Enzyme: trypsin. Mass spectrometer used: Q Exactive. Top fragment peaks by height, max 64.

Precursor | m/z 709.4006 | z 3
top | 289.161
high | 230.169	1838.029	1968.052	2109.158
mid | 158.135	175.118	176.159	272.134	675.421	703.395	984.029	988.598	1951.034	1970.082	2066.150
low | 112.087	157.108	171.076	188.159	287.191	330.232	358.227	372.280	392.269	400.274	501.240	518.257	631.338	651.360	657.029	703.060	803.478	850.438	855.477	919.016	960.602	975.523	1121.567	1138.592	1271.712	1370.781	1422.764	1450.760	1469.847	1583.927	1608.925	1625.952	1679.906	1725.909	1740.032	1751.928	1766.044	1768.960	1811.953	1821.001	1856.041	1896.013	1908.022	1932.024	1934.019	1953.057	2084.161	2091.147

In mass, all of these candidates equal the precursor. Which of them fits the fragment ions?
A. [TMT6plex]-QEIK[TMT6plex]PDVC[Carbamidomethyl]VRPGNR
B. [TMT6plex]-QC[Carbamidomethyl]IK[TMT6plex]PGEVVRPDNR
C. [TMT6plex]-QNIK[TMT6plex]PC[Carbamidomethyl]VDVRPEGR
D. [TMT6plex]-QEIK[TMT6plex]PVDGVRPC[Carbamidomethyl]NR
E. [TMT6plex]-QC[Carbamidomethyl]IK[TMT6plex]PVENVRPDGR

[TMT6plex]-QC[Carbamidomethyl]IK[TMT6plex]PGEVVRPDNR, labeled B. The b and y ion matches total 5 for A, 16 for B, 4 for C, 5 for D and 8 for E.

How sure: 0.99
Ion assignments:
y2 289.161
b12 1838.029
intact tag 230.169
parent-H2O 3+ 703.395
b4 988.598
y2-NH3 272.134
y1 175.118
b1 358.227
b7 1271.712
imm. R-NH3 112.087
b12-NH3 1821.001
y4 501.240
b10 1625.952
y12 1608.925
y7 855.477
y10 1138.592
b2 518.257
b8 1370.781
a4 960.602
y13 1768.960
a1 330.232
y13-NH3 1751.928
b9 1469.847
b3 631.338
y10-NH3 1121.567
y1-H2O 157.108